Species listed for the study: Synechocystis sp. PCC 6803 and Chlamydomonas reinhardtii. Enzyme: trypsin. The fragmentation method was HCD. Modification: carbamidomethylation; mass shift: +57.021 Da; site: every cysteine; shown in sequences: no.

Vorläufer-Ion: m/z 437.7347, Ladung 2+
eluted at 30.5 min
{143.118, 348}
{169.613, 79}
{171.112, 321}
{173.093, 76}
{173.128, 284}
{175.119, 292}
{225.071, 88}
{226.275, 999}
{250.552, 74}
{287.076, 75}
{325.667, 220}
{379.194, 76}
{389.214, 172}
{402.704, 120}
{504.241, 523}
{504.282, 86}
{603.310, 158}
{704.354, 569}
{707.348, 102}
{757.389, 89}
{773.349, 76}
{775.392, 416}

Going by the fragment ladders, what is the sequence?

The precursor has m/z 437.7347 and charge 2+, which gives a neutral mass of 873.455 Da.

y series, C-terminal end first, starting from the mass of water plus a proton (19.018):
y1 175.119: +156.101 = R
y3 389.214: +214.095 = a gap (could be D + V, in either order)
y4 504.241: +115.027 = D
y5 603.310: +99.069 = V
y6 704.354: +101.044 = T
y7 775.392: +71.038 = A
From the last y ion to the intact peptide (MH+): 99.07 = V

What the steps support is VATVD{214.095}R; they leave the rest open.

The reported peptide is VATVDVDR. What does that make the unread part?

214.095: VD, 214.095 by calculation
Calculated mass 873.456 Da; observed 873.455 Da.

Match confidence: firm
Annotated peaks: a2 (143.118), b2 (171.112), AT internal (173.093), y1 (175.119), y7-H2O 2+ (379.194), y3 (389.214), y4 (504.241), y5 (603.310), y6 (704.354), y7-H2O (757.389), y7 (775.392)